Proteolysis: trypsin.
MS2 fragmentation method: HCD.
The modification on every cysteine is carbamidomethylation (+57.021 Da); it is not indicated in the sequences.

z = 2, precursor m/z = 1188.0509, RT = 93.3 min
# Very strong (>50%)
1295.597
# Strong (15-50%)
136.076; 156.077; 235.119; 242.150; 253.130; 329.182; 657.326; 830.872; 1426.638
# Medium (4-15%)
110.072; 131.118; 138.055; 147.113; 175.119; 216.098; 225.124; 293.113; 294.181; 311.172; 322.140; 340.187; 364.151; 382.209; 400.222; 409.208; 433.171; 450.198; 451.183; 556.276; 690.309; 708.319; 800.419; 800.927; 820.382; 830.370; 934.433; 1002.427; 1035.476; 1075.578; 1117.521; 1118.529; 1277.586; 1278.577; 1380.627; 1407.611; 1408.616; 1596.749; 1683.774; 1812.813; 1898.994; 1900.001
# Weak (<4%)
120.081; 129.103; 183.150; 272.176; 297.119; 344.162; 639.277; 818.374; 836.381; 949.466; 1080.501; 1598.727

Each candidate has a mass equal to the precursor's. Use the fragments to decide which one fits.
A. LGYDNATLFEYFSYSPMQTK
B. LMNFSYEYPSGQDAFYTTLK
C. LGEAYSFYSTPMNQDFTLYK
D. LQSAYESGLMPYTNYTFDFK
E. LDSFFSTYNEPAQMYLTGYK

D fits best. Looking at matched b and y ions, we get 2 for A, 1 for B, 1 for C, 19 for D and 1 for E.

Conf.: very high, 99%
Labelled peaks: immonium F = 120.081, y1-H2O = 129.103, immonium Y = 136.076, y1 = 147.113, internal-QS = 216.098, b2-NH3 = 225.124, b2 = 242.150, internal-YE = 293.113, y2 = 294.181, b3-H2O = 311.172, internal-SAY = 322.140, b3 = 329.182, internal-AYE = 364.151, b4-H2O = 382.209, b4 = 400.222, y3 = 409.208, internal-QSAY = 450.198, internal-SAYE = 451.183, y4 = 556.276, internal-PYTNY = 639.277, y5 = 657.326, b8-H2O = 818.374, y6 = 820.382, b8 = 836.381, y7 = 934.433, b9 = 949.466, y8 = 1035.476, b10 = 1080.501, y10-H2O = 1277.586, y10-NH3 = 1278.577, y10 = 1295.597, y11-H2O = 1408.616, y11 = 1426.638, y13 = 1596.749, y14 = 1683.774, y15 = 1812.813